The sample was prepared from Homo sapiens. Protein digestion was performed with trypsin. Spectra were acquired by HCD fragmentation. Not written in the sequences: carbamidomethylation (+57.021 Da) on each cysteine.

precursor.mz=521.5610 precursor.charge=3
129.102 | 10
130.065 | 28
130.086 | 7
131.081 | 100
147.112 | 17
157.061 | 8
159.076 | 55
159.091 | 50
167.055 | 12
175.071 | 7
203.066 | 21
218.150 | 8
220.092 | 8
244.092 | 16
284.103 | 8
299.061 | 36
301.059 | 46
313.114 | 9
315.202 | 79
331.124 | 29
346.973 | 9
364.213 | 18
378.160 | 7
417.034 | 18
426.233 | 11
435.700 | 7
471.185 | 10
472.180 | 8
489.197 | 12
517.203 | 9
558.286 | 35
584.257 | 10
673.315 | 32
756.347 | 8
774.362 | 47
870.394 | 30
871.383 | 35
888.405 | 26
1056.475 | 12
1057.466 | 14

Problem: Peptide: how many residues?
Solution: Residue count: 14.

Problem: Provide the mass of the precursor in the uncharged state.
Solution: First m/z − 1.00728, then × 3: 1561.661 Da.

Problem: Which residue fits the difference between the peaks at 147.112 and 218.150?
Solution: The residue mass of alanine (A) is 71.037, which matches the gap of 71.038.

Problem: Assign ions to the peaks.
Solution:
| m/z | ion |
|---|---|
| 147.112 | y_1 +K |
| 218.150 | y_2 +A |
| 315.202 | y_3 +P |
| 558.286 | y_5 +NE |
| 673.315 | y_6 +D |
| 774.362 | y_7 +T |
| 888.405 | y_8 +N |
| 159.076 | b_2 +SA |
| 489.197 | b_5 +SDQ |
| 129.102 | y_1-H2O |
| 130.086 | y_1-NH3 |
| 426.233 | y_4-H2O |
| 756.347 | y_7-H2O |
| 870.394 | y_8-H2O |
| 871.383 | y_8-NH3 |
| 435.700 | y_8-H2O²⁺ |
| 1056.475 | y_9-H2O |
| 1057.466 | y_9-NH3 |
| 471.185 | b_5-H2O |
| 131.081 | a_2 |
| 175.071 | int SD-CO |
| 203.066 | int SD |
| 244.092 | int DQ |
| 313.114 | int SDQ-H2O |
| 331.124 | int SDQ |
| 517.203 | int SDQW |
| 159.091 | imm(W) |

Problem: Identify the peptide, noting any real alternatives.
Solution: SASDQWNTDNEPAK, 99%

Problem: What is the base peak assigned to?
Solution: Identity of m/z 131.081: a_2 - the first 2 residues (SA), charge 1+, minus CO.

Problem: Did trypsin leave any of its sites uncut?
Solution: Missed sites: 0.

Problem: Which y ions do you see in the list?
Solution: y1, y2, y3, y5, y6, y7 and y8.